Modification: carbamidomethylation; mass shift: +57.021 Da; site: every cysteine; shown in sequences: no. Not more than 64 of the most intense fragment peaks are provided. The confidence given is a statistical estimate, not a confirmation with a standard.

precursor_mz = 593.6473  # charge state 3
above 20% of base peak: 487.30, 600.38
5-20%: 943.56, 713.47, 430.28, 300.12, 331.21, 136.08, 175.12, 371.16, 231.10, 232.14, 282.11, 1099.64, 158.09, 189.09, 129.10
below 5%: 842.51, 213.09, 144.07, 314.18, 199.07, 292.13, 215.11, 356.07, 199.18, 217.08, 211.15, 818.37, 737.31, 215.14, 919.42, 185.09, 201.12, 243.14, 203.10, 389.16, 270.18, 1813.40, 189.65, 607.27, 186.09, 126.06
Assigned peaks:
136.08,Imm-Y
158.09,y1-NH3
175.12,y1
185.09,TT-H2O internal
186.09,QG internal
189.09,a2
199.07,b2-H2O
201.12,VT internal
203.10,TT internal
213.09,TE-H2O internal
215.11,y2-NH3
217.08,b2
231.10,TE internal
232.14,y2
270.18,LGV internal
292.13,YQ internal
300.12,b3-H2O
314.18,y3-NH3
331.21,y3
371.16,b4-H2O
389.16,b4
430.28,y4
487.30,y5
600.38,y6
713.47,y7
737.31,b7
818.37,b8-H2O
842.51,y8
919.42,b9-H2O
943.56,y9
Rank 1: DTTAYQGVTELLGVVGR
Confidence in the match: 99%
Molecular formula: C77H127N21O27; Matched intensity: 89%; Bonds covered: 12 of 16; Measured neutral mass: 1777.920 Da; Order not fixed by the main ion series: D1-T2, T3-A4, Y5-G7

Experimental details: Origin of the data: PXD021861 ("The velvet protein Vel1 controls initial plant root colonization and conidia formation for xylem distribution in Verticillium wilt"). Organism(s): Verticillium dahliae JR2. Experimental condition: strain: JR2; material: mycelium; medium: potato dextrose medium; time: 72 h growth; extract: GFP-Trap affinity pull-down. The protein sample was treated with trypsin for digestion. MS used: Q Exactive HF. Where isotope peaks gave a fragment's charge, it was converted to its singly charged m/z.